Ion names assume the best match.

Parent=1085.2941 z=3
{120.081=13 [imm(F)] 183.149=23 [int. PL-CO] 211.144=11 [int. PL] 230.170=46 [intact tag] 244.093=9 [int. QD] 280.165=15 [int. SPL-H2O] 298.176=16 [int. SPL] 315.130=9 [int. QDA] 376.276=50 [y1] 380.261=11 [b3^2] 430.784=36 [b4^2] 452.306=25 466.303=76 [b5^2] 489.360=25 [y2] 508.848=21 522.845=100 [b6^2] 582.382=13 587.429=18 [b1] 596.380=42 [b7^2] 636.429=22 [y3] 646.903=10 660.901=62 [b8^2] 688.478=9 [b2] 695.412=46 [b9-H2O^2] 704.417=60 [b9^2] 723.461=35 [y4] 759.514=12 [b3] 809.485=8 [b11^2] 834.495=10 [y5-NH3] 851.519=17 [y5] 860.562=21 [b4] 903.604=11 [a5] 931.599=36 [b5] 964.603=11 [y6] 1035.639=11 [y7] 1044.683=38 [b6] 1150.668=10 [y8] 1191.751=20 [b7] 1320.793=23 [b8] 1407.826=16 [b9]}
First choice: [TMT6plex]-K[TMT6plex]TATALFESPLSATVQDALQSFLK[TMT6plex]
Assignment confidence: near certain
Also possible: none in contention
Modifications: a TMT 6/10/11-plex tag on the N-terminus, a TMT 6/10/11-plex tag on K1 and a TMT 6/10/11-plex tag on K24 | Intensity explained: 93% | Backbone bonds with an ion: 18 of 23 | Protein match: Regulator of microtubule dynamics protein 3 (Rmdn3, Q66H15) | Protein positions: 386-409 | Measured neutral mass: 3252.860 Da

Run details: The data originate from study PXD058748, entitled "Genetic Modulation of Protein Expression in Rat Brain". The biological material was derived from Rattus norvegicus. Conditions of this sample: material: whole brain. Protease used: trypsin. Setup: Orbitrap Fusion, HCD.